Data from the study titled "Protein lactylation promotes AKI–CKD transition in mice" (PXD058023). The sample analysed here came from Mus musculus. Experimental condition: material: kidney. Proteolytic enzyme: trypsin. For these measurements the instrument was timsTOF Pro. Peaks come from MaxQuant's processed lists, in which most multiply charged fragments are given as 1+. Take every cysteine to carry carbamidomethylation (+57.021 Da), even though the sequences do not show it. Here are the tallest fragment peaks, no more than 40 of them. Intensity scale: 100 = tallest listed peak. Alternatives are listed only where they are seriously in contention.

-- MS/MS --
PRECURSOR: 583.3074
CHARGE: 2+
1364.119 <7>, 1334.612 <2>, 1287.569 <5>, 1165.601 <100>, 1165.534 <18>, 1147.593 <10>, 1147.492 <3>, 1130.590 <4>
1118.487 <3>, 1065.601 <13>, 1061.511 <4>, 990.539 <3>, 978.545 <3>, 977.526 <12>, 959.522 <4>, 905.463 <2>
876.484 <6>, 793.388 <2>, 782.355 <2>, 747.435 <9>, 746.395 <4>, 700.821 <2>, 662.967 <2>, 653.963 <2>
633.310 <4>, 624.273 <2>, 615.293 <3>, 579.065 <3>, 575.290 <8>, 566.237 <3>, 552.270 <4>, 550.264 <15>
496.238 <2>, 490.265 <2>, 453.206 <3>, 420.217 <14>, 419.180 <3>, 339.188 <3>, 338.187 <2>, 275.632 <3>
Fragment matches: 419.18: b4; 420.22: y4; 615.29: b5-H2O; 633.31: b5; 746.40: b6; 747.44: y6; 876.48: y7; 959.52: y8-H2O; 977.53: y8; 1165.60: prec
Proposed sequence: TSTEK[+86.0368]IGTSR (prob. 0.90)
Chemical formula: C47H84N14O20
Monoisotopic mass: 1164.5986 Da
Precursor mass error: +1.4 ppm
Bond coverage: 5 of 9
Protein match: PDZ domain-containing protein GIPC2 (Gipc2, Q9Z2H7)
Location: 213-222
Protein's organism: Mus musculus